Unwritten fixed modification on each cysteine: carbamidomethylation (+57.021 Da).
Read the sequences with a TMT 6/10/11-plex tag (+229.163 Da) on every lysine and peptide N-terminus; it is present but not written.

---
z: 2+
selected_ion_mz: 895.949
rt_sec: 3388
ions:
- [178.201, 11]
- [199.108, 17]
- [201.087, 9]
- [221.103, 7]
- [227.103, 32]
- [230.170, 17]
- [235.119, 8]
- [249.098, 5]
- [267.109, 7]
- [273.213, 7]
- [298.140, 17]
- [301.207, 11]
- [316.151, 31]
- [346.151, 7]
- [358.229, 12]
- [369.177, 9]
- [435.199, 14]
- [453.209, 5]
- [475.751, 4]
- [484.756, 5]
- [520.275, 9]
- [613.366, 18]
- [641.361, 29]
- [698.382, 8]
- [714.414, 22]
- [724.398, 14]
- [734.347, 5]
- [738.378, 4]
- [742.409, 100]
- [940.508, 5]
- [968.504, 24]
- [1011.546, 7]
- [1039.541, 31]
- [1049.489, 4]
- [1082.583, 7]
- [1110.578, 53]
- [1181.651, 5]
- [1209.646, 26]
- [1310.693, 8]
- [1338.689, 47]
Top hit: AGPWTPEAAVEHPEA
Estimated probability: 99%
Runners-up: -
Modifications: only the fixed ones; Chemical formula: C78[13C]4H120N19[15N]O25; Calculated monoisotopic mass: 1789.8838 Da; Observed mass: 1789.883 Da; Specificity: one end was not made by the enzyme; Residues the ladder does not order: P3-W4, P6-E7, P13-A15
Annotation:
199.108 → int TP
201.087 → y(2)-18
227.103 → int PE
230.170 → tag ion
235.119 → int HP
249.098 → int EH-18
267.109 → int EH
273.213 → a(1)
298.140 → y(3)-18
301.207 → b(1)
316.151 → y(3)
358.229 → b(2)
369.177 → int PEAA
435.199 → y(4)-18
453.209 → y(4)
613.366 → a(4)
641.361 → b(4)
714.414 → a(5)
724.398 → b(5)-18
734.347 → y(7)-18
738.378 → b(12)^2+
742.409 → b(5)
940.508 → a(7)
968.504 → b(7)
1011.546 → a(8)
1039.541 → b(8)
1049.489 → y(10)
1082.583 → a(9)
1110.578 → b(9)
1181.651 → a(10)
1209.646 → b(10)
1310.693 → a(11)
1338.689 → b(11)

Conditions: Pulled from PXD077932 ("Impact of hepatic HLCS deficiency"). Species sampled: Mus musculus. Experimental condition: run type: fraction series; material: liver; genotype: Hlcs floxed; time: 24 h fasted; tmt mix: eGFP-injected control and iCre-injected Hlcs liver knockout; fraction: 19. The sample was digested using trypsin. Run on Orbitrap Fusion Lumos, fragmented with HCD.